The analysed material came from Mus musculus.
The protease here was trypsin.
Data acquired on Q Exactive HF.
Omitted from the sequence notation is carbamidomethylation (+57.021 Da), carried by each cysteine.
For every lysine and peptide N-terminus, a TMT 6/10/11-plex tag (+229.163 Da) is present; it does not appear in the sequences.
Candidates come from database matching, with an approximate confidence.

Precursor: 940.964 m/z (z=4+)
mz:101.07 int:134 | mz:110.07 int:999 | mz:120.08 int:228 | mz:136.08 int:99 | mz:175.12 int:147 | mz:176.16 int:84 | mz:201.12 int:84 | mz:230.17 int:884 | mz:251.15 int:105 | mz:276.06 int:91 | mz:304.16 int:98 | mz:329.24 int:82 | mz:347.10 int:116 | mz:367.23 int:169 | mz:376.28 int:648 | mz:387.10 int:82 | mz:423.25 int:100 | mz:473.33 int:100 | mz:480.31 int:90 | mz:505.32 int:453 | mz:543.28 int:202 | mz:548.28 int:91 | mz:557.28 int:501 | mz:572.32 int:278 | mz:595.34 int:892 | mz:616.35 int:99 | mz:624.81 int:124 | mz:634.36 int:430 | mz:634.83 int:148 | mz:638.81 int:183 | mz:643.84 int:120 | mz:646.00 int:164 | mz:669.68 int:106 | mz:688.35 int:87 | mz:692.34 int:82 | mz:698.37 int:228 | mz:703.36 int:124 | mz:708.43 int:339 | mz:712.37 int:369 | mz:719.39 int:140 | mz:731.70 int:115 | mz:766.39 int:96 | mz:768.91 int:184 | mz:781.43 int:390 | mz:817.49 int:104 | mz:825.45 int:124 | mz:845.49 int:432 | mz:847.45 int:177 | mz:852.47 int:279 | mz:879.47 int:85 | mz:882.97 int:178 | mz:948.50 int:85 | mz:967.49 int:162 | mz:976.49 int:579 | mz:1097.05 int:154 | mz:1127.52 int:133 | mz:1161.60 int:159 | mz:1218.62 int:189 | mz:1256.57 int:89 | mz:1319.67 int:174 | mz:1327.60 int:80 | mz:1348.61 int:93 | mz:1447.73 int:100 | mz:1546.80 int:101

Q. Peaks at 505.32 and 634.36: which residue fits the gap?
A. The gap comes to 129.04. The residue that fits is glutamate (E), residue mass 129.04.

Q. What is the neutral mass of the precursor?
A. 3759.827 Da, obtained as 4 × (m/z − 1.00728).

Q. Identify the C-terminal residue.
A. K = lysine.

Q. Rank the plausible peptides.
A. HIDIHPENTHILDGNAADLQAECDAFEEK
Match probability: 99%

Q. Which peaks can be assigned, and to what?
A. 376.28 = y1; 505.32 = y2; 634.36 = y3; 781.43 = y4; 852.47 = y5; 967.49 = y6; 1127.52 = y7; 1256.57 = y8; 1327.60 = y9; 367.23 = b1; 480.31 = b2; 595.34 = b3; 708.43 = b4; 845.49 = b5; 423.25 = b5 2+; 643.84 = b9 2+; 712.37 = b10 2+; 768.91 = b11 2+; 825.45 = b12 2+; 882.97 = b13 2+; 646.00 = b15 3+; 669.68 = b16 3+; 1097.05 = b18 2+; 731.70 = b18 3+; 616.35 = y3-H2O; 634.83 = b9-H2O 2+; 703.36 = b10-H2O 2+; 817.49 = a5; 251.15 = int. IH; 276.06 = int. CD; 347.10 = int. CDA; 692.34 = int. PENTHI; 101.07 = imm(Q); 110.07 = imm(H); 120.08 = imm(F); 230.17 = tag ion

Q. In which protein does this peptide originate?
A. Glucosamine-6-phosphate deaminase 1 (Gnpda1, O88958), residues 96 to 124.